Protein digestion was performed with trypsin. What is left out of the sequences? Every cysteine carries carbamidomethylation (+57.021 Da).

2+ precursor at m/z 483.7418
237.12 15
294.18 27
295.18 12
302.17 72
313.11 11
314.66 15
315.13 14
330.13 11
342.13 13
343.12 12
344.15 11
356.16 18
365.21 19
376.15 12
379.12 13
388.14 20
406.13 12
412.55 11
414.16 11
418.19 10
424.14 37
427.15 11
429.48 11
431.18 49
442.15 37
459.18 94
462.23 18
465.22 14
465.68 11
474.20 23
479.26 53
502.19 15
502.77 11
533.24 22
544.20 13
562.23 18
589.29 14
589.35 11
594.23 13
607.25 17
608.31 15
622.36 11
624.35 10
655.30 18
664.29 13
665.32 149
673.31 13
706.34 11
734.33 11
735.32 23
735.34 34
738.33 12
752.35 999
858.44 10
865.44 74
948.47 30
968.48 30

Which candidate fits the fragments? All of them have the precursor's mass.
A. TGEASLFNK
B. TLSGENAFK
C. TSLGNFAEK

B

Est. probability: 99%
Matched peaks:
* 294.18 = y2
* 302.17 = b3
* 315.13 = internal ENA
* 365.21 = y3
* 388.14 = internal SGEN
* 462.23 = y4-NH3
* 479.26 = y4
* 608.31 = y5
* 655.30 = b7-H2O
* 665.32 = y6
* 673.31 = b7
* 734.33 = y7-H2O
* 735.34 = y7-NH3
* 752.35 = y7
* 865.44 = y8